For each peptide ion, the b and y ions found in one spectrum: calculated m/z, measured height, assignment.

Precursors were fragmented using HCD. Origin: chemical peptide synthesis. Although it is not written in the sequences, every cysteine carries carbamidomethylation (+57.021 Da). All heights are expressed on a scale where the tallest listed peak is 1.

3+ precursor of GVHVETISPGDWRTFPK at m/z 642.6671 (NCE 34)
x=147.113 y=1.000 (y1+), x=244.166 y=0.608 (y2+), x=294.156 y=0.817 (b3+),
x=393.224 y=0.192 (b4+), x=417.735 y=0.353 (y6++), x=475.248 y=0.106 (y7++),
x=522.267 y=0.212 (b5+), x=552.285 y=0.497 (y9++), x=595.801 y=0.276 (y10++),
x=623.315 y=0.305 (b6+), x=736.399 y=0.306 (b7+), x=768.384 y=0.109 (b14++),
x=816.923 y=0.092 (y14++), x=823.431 y=0.098 (b8+), x=834.462 y=0.374 (y6+),
x=890.444 y=0.129 (b16++), x=1006.510 y=0.180 (y8+), x=1103.563 y=0.518 (y9+),
x=1190.595 y=0.228 (y10+)

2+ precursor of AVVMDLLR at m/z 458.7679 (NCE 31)
x=171.113 y=0.369 (b2+), x=175.119 y=0.098 (y1+), x=270.181 y=0.067 (b3+),
x=288.203 y=0.030 (y2+), x=324.181 y=0.007 (y5++), x=373.715 y=0.011 (y6++),
x=401.287 y=0.238 (y3+), x=516.314 y=0.344 (y4+), x=647.354 y=0.670 (y5+),
x=746.423 y=1.000 (y6+), x=845.491 y=0.017 (y7+)

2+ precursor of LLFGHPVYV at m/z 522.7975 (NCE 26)
x=118.086 y=0.120 (y1+), x=227.175 y=0.384 (b2+), x=281.150 y=0.204 (y2+),
x=374.244 y=0.012 (b3+), x=382.726 y=0.038 (b7++), x=409.713 y=0.024 (y7++),
x=464.258 y=0.032 (b8++), x=466.255 y=0.017 (y8++), x=477.271 y=0.169 (y4+),
x=568.324 y=0.082 (b5+), x=614.330 y=0.064 (y5+), x=665.377 y=0.022 (b6+),
x=671.351 y=0.102 (y6+), x=764.445 y=0.262 (b7+), x=818.420 y=1.000 (y7+),
x=927.509 y=0.192 (b8+), x=931.504 y=0.195 (y8+)

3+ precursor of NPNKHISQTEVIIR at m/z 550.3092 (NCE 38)
x=175.119 y=0.559 (y1+), x=201.147 y=0.015 (y3++), x=212.103 y=0.210 (b2+),
x=288.203 y=0.307 (y2+), x=326.146 y=0.049 (b3+), x=396.212 y=0.044 (b7++),
x=401.287 y=0.649 (y3+), x=454.241 y=0.050 (b4+), x=460.241 y=0.056 (b8++),
x=500.355 y=1.000 (y4+), x=575.286 y=0.058 (b10++), x=591.300 y=0.045 (b5+),
x=598.343 y=0.167 (y10++), x=629.398 y=0.667 (y5+), x=662.391 y=0.054 (y11++),
x=704.384 y=0.048 (b6+), x=719.412 y=0.088 (y12++), x=730.446 y=0.877 (y6+),
x=767.939 y=0.071 (y13++), x=791.416 y=0.033 (b7+), x=858.504 y=0.280 (y7+),
x=945.536 y=0.748 (y8+), x=1058.620 y=0.264 (y9+), x=1195.679 y=0.107 (y10+)

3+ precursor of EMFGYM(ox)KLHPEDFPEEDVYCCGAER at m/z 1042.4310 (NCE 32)
x=175.119 y=0.207 (y1+), x=261.090 y=0.377 (b2+), x=432.220 y=0.159 (y4+),
x=592.251 y=0.235 (y5+), x=742.793 y=0.277 (y12++), x=747.823 y=0.146 (b12++),
x=752.281 y=0.509 (y6+), x=821.357 y=0.050 (b13++), x=915.345 y=0.993 (y7+),
x=986.888 y=0.090 (y16++), x=1014.413 y=0.667 (y8+), x=1016.458 y=0.135 (b8+),
x=1055.417 y=0.074 (y17++), x=1056.440 y=0.067 (b17++), x=1129.440 y=0.493 (y9+),
x=1153.517 y=0.234 (b9+), x=1176.007 y=0.063 (y19++), x=1258.483 y=0.409 (y10+),
x=1359.567 y=0.045 (y22++), x=1387.525 y=0.305 (y11+), x=1484.578 y=1.000 (y12+),
x=1631.646 y=0.253 (y13+), x=1641.708 y=0.060 (b13+), x=1746.673 y=0.115 (y14+),
x=1972.769 y=0.165 (y16+)

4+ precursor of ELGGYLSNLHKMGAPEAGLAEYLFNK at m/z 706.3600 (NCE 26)
x=147.113 y=0.175 (y1+), x=243.134 y=0.242 (b2+), x=261.156 y=0.186 (y2+),
x=261.158 y=0.186 (y4++), x=408.224 y=0.329 (y3+), x=442.729 y=0.086 (y7++),
x=521.308 y=0.184 (y4+), x=590.294 y=0.106 (b17+++), x=633.324 y=0.096 (b6+),
x=684.372 y=0.567 (y5+), x=813.414 y=0.742 (y6+), x=822.754 y=0.080 (y22+++),
x=841.762 y=0.095 (y23+++), x=849.419 y=0.226 (b16++), x=860.769 y=0.310 (y24+++),
x=869.945 y=0.098 (y16++), x=884.451 y=1.000 (y7+), x=913.449 y=0.240 (b18++),
x=938.475 y=0.269 (y17++), x=947.483 y=0.082 (b9+), x=1054.557 y=0.173 (y9+),
x=1070.031 y=0.127 (b21++), x=1151.562 y=0.117 (b22++)

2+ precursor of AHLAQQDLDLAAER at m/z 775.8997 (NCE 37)
x=175.119 y=0.180 (y1+), x=209.103 y=1.000 (b2+), x=322.187 y=0.432 (b3+),
x=375.199 y=0.039 (y3+), x=393.224 y=0.070 (b4+), x=446.236 y=0.053 (y4+),
x=521.283 y=0.012 (b5+), x=559.320 y=0.402 (y5+), x=674.347 y=0.051 (y6+),
x=787.431 y=0.216 (y7+), x=902.458 y=0.082 (y8+), x=992.480 y=0.011 (b9+),
x=1030.516 y=0.080 (y9+), x=1158.575 y=0.110 (y10+), x=1229.612 y=0.304 (y11+),
x=1342.696 y=0.217 (y12+)

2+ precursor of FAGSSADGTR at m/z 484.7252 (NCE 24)
x=175.119 y=0.008 (y1+), x=219.113 y=0.474 (b2+), x=276.134 y=0.081 (b3+),
x=276.167 y=0.003 (y2+), x=303.646 y=0.007 (y6++), x=333.188 y=0.083 (y3+),
x=347.162 y=0.009 (y7++), x=363.166 y=0.036 (b4+), x=375.672 y=0.011 (y8++),
x=411.191 y=0.029 (y9++), x=448.215 y=0.053 (y4+), x=450.198 y=0.008 (b5+),
x=519.252 y=0.091 (y5+), x=521.235 y=0.005 (b6+), x=606.284 y=0.200 (y6+),
x=636.262 y=0.008 (b7+), x=693.316 y=0.107 (y7+), x=750.338 y=1.000 (y8+),
x=821.375 y=0.227 (y9+)

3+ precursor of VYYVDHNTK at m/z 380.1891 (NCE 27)
x=147.113 y=0.089 (y1+), x=248.160 y=0.059 (y2+), x=250.135 y=0.042 (y4++),
x=263.139 y=0.245 (b2+), x=307.648 y=0.084 (y5++), x=357.182 y=0.250 (y6++),
x=362.203 y=0.235 (y3+), x=426.202 y=0.019 (b3+), x=438.714 y=0.722 (y7++),
x=499.262 y=0.479 (y4+), x=520.246 y=0.334 (y8++), x=614.289 y=1.000 (y5+),
x=713.358 y=0.965 (y6+), x=876.421 y=0.241 (y7+)

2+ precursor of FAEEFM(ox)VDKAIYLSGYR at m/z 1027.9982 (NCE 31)
x=175.119 y=0.234 (y1+), x=219.113 y=0.564 (b2+), x=348.155 y=0.337 (b3+),
x=395.204 y=0.122 (y3+), x=477.198 y=0.409 (b4+), x=482.236 y=0.227 (y4+),
x=595.320 y=0.258 (y5+), x=624.266 y=0.109 (b5+), x=716.369 y=0.118 (y12++),
x=758.383 y=0.952 (y6+), x=771.302 y=0.221 (b6+), x=789.903 y=0.361 (y13++),
x=854.424 y=0.256 (y14++), x=871.467 y=0.558 (y7+), x=918.945 y=0.267 (y15++),
x=942.504 y=1.000 (y8+), x=954.464 y=0.210 (y16++), x=1070.599 y=0.924 (y9+),
x=1185.626 y=0.998 (y10+), x=1284.695 y=0.667 (y11+), x=1431.730 y=0.099 (y12+)

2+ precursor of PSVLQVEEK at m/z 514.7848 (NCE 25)
x=147.113 y=0.342 (y1+), x=185.092 y=1.000 (b2+), x=276.155 y=0.438 (y2+),
x=284.160 y=0.483 (b3+), x=397.245 y=0.248 (b4+), x=405.198 y=0.185 (y3+),
x=422.742 y=0.047 (y7++), x=504.266 y=0.464 (y4+), x=525.303 y=0.123 (b5+),
x=624.372 y=0.122 (b6+), x=632.325 y=0.525 (y5+), x=745.409 y=0.871 (y6+),
x=753.414 y=0.232 (b7+), x=844.477 y=0.918 (y7+), x=882.457 y=0.128 (b8+),
x=931.509 y=0.981 (y8+)

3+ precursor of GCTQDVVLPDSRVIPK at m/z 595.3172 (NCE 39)
x=147.113 y=0.316 (y1+), x=218.059 y=0.294 (b2+), x=244.166 y=0.636 (y2+),
x=319.107 y=0.040 (b3+), x=350.229 y=0.198 (y6++), x=357.250 y=0.037 (y3+),
x=456.269 y=0.385 (y8++), x=512.811 y=0.124 (y9++), x=562.193 y=0.015 (b5+),
x=562.345 y=0.038 (y10++), x=661.261 y=0.024 (b6+), x=699.451 y=0.670 (y6+),
x=814.478 y=0.102 (y7+), x=911.531 y=1.000 (y8+), x=1024.615 y=0.290 (y9+),
x=1123.683 y=0.170 (y10+), x=1222.752 y=0.047 (y11+), x=1337.779 y=0.060 (y12+)

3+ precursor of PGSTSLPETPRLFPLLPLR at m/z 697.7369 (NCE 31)
x=155.081 y=0.158 (b2+), x=175.119 y=0.047 (y1+), x=242.114 y=0.095 (b3+),
x=343.161 y=0.043 (b4+), x=354.742 y=0.007 (y6++), x=385.256 y=0.015 (y3+),
x=430.193 y=0.029 (b5+), x=543.277 y=0.040 (b6+), x=611.395 y=0.030 (y10++),
x=661.919 y=0.106 (y11++), x=708.477 y=0.030 (y6+), x=726.440 y=0.022 (y12++),
x=769.373 y=0.006 (b8+), x=774.967 y=1.000 (y13++), x=797.435 y=0.006 (b15++),
x=831.509 y=0.182 (y14++), x=853.977 y=0.007 (b16++), x=855.545 y=0.010 (y7+),
x=875.025 y=0.302 (y15++), x=925.549 y=0.176 (y16++), x=969.065 y=0.285 (y17++),
x=997.575 y=0.522 (y18++)